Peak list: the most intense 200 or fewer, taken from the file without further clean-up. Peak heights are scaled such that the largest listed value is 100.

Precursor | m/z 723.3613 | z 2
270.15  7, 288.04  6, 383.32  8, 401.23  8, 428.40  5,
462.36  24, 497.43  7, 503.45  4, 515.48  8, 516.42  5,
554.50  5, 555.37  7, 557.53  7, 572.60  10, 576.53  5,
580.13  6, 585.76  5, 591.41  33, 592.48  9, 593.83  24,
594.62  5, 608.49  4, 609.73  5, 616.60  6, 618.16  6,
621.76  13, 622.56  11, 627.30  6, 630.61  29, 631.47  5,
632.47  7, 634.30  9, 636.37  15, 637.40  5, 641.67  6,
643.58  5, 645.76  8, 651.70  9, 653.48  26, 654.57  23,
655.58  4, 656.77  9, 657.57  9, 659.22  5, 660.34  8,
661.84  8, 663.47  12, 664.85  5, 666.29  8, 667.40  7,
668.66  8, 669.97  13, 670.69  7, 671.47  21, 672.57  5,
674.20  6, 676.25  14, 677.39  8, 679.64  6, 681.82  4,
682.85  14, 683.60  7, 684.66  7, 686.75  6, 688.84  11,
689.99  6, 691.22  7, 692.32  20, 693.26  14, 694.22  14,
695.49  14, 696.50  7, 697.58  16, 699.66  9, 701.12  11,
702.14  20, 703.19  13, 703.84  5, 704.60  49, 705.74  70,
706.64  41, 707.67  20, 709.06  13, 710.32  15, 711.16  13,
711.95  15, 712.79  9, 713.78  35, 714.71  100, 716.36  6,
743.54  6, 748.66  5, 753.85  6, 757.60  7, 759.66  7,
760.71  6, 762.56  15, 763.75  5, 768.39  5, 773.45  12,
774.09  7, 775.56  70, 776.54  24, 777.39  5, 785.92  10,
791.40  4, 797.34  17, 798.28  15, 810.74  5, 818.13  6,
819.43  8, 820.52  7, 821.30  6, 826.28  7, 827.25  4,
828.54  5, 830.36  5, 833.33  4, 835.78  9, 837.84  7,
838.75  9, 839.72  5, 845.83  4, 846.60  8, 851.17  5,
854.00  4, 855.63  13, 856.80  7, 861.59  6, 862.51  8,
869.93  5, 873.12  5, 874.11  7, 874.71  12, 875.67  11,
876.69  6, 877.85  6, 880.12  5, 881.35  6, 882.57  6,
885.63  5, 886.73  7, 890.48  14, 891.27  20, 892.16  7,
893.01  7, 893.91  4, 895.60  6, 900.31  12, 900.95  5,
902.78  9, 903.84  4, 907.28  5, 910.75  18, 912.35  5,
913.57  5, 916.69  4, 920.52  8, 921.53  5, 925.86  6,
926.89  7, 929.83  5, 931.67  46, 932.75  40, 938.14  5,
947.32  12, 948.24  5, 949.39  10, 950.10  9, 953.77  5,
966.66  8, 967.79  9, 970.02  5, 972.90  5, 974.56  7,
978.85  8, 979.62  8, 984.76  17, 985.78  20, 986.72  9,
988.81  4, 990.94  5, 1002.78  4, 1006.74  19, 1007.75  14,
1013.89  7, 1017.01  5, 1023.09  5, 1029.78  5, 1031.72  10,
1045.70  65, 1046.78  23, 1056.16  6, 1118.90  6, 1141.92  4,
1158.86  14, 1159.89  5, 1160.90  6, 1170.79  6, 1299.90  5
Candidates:
#1 DATLNGVALEGEEK	very strong, 99%
PTMs: none
Theoretical neutral mass: 1444.7046 Da
Explained intensity: 29%
Protein match: oligopeptidase A (SELMODRAFT_439159, D8R0T9)
Position in protein: 143-156
Taxon: Selaginella moellendorffii
Observed mass: 1444.708 Da
Peak assignments:
383.32  b4-H2O
401.23  b4
462.36  y4
497.43  b5-H2O
515.48  b5
554.50  b6-H2O
555.37  b6-NH3
591.41  y5
592.48  y5 13C
630.61  y12^2+
653.48  b7-H2O
671.47  b7
672.57  b7 13C
704.60  y6
714.71  prec-H2O^2+
775.56  y7
776.54  y7 13C
855.63  b9
856.80  b9 13C
874.71  y8
931.67  y9
966.66  b10-H2O
1045.70  y10
1046.78  y10 13C
1158.86  y11
1159.89  y11 13C
1170.79  b12

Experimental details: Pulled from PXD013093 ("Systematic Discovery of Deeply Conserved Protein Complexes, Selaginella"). Source organism: Selaginella moellendorffii. Digestion of the proteins employed trypsin. Source instrument: Orbitrap Fusion Lumos. Fragment masses are of low resolution, good to about 0.5 m/z.